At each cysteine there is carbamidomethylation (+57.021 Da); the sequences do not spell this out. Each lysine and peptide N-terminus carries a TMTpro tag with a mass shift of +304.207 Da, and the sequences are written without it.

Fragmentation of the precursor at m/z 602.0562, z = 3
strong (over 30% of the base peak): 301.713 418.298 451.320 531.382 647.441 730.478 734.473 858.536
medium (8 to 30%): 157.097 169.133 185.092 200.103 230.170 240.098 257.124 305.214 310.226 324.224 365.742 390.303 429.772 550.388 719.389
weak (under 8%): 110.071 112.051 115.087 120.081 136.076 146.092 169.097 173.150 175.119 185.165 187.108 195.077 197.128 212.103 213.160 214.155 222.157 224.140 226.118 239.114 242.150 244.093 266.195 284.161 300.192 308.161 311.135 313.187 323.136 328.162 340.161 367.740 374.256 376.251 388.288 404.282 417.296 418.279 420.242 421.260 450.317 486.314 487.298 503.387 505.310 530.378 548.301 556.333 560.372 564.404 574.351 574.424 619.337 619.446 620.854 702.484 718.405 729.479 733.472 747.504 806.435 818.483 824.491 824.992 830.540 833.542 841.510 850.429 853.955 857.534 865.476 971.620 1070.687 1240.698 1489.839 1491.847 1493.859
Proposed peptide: LLAQQLVSPVK [very strong]
Chemical formula: C71[13C]14H148N16[15N]4O21
Calculated mass: 1803.1479 Da
Precursor error: -0.6 ppm
Matched intensity: 70%
Bonds covered: 9 of 10
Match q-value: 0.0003
Organism: Homo sapiens
Order not fixed by the main ion series: A3-Q4
Peaks accounted for:
m/z 157.097: internal SP-CO
m/z 169.097: internal VS-H2O
m/z 169.133: internal PV-CO
m/z 185.092: internal SP
m/z 185.165: internal LV-CO
m/z 187.108: internal VS
m/z 197.128: internal PV
m/z 200.103: internal AQ
m/z 213.160: internal LV
m/z 214.155: internal QL-CO
m/z 242.150: internal QL
m/z 257.124: internal QQ
m/z 284.161: internal VSP
m/z 300.192: internal LVS
m/z 305.214: whole tag
m/z 313.187: internal LAQ
m/z 324.224: y3++
m/z 328.162: internal AQQ
m/z 367.740: y4++
m/z 390.303: a1
m/z 418.298: b1
m/z 451.320: y1
m/z 503.387: a2
m/z 531.382: b2
m/z 550.388: y2
m/z 574.424: a3
m/z 647.441: y3
m/z 702.484: a4
m/z 730.478: b4
m/z 734.473: y4
m/z 830.540: a5
m/z 833.542: y5
m/z 841.510: b5-NH3
m/z 858.536: b5
m/z 971.620: b6
m/z 1070.687: b7

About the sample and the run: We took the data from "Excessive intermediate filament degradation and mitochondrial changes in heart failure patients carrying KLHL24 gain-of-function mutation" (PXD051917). The origin of the sample is Homo sapiens. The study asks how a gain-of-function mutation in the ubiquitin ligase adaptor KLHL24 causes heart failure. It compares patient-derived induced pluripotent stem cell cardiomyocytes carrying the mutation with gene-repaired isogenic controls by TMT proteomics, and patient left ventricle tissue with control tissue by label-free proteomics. Digested with trypsin. Instrument and fragmentation method: Orbitrap Exploris 480, HCD.